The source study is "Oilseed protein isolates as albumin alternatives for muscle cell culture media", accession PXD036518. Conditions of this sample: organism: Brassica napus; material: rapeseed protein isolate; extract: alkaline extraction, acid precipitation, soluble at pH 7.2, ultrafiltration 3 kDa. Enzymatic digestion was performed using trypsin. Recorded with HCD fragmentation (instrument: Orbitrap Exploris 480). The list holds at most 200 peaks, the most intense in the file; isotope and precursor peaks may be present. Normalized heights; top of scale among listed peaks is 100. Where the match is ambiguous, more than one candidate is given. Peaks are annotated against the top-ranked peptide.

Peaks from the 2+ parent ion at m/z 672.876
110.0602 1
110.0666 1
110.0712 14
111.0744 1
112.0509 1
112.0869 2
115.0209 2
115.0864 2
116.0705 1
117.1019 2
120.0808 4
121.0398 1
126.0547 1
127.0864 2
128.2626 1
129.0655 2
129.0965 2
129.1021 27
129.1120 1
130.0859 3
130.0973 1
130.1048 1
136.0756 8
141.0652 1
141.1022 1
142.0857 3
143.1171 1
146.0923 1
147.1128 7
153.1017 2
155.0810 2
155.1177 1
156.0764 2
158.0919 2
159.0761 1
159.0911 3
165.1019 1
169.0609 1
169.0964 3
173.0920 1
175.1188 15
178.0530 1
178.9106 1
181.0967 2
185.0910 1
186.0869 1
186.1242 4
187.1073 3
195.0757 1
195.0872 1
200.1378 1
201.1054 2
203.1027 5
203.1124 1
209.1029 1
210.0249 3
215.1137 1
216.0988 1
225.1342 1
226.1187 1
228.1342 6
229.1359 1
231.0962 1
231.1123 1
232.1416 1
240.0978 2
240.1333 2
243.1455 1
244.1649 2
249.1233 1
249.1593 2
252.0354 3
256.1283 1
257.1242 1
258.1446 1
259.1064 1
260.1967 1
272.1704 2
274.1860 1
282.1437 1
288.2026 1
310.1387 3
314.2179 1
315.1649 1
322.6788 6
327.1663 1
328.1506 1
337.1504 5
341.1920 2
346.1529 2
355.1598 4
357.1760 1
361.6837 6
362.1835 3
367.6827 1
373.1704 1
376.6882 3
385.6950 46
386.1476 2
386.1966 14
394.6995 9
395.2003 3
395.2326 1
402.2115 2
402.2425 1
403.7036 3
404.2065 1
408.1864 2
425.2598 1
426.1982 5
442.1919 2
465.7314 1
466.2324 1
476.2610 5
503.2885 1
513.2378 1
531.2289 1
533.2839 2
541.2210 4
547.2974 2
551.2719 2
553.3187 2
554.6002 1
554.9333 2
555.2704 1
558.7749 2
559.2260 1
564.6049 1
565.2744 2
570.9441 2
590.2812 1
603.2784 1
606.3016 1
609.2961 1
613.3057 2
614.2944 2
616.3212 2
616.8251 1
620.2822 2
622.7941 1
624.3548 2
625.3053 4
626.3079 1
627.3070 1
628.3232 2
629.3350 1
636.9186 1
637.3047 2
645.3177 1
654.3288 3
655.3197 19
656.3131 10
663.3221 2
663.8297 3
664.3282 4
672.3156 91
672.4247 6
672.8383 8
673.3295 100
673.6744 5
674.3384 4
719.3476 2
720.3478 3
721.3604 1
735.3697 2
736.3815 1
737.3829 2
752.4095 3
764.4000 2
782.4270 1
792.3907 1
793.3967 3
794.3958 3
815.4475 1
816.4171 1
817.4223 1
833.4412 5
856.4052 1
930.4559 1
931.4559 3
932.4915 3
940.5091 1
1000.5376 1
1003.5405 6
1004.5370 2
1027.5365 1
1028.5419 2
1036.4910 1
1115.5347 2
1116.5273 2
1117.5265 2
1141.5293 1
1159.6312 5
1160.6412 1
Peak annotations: 147.1128 is y1; 606.3016 is y6; 720.3478 is y7; 833.4412 is y8; 932.4915 is y9; 1003.5405 is y10; 1159.6312 is y12; 186.1242 is b2; 243.1455 is b3; 129.1021 is y1-18; 130.0859 is y1-17; 816.4171 is y8-17; 169.0964 is b2-17; 225.1342 is b3-18; 226.1187 is b3-17; 395.2326 is b5-18; 817.4223 is y8-17+i; 1004.5370 is y10+i; 1160.6412 is y12+i
Peptide call: GKGVAVLNSSEGVK
Confidence: 75%
Observed mass: 1343.737 Da